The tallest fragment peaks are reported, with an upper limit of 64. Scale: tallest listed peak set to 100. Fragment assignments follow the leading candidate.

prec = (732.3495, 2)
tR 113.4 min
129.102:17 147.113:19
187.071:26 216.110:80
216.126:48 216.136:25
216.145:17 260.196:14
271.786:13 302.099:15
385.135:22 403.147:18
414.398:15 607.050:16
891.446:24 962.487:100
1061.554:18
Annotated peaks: [(129.102, "y1-H2O"), (147.113, "y1"), (187.071, "b2"), (260.196, "y2"), (302.099, "b3"), (385.135, "b4-H2O"), (403.147, "b4"), (891.446, "y7"), (962.487, "y8"), (1061.554, "y9")]
First choice: GEDTVAEEMEIIK 99%
Modifications: none
Formula: C61H102N14O25S
Bond coverage: 7 of 12
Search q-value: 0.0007
From protein: Acetyl-coenzyme A synthetase (acsA, B9L9V3)
Neutral mass: 1462.684 Da

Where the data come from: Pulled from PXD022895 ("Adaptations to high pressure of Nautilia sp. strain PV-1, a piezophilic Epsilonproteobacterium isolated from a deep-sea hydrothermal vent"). Sample: Nautilia sp. PV-1. Conditions of this sample: strain: PV-1; material: cells; genome: NZ_CP026530. The proteins were cleaved with trypsin. For these measurements the instrument was Q Exactive HF.